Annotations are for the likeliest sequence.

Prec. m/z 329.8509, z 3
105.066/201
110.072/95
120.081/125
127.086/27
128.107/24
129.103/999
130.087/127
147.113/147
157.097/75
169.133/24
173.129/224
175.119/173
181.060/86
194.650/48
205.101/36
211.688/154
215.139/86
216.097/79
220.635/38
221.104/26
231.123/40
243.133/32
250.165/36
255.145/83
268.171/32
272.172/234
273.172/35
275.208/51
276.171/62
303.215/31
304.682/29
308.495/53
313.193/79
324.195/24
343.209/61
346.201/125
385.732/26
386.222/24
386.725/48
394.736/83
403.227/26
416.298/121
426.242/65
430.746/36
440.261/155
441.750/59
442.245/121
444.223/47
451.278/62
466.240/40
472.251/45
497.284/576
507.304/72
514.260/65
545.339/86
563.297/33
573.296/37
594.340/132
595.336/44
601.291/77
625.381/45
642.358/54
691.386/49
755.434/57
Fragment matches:
* 497.284 = y(5)
* 272.172 = y(2)
* 175.119 = y(1)
* 440.261 = y(4)
* 120.081 = Imm-F
* 442.245 = y(8)-NH3²⁺
* 255.145 = y(2)-NH3
* 216.097 = b(2)
* 313.193 = y(6)²⁺
* 343.209 = y(3)
* 386.725 = y(7)²⁺
* 625.381 = y(6)
* 220.635 = y(4)²⁺
* 304.682 = y(6)-NH3²⁺
Leading candidate: SQFKGPAPR (prob. 99%)
Modified residues: none | Formula: C44H70N14O12 | Error: +1.1 ppm | Intensity explained: 30% | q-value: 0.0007 | Taxon: Homo sapiens

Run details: The analysed material came from Homo sapiens. The study examines the germline-specific RNA helicase DDX4, which forms cytoplasmic ribonucleoprotein granules in tumors, and identifies its interacting proteins. DDX4 was immunoprecipitated in duplicate and compared with a control IgG immunoprecipitation, followed by LC-MS/MS. Digestion: trypsin. Setup: LTQ Orbitrap Elite, HCD.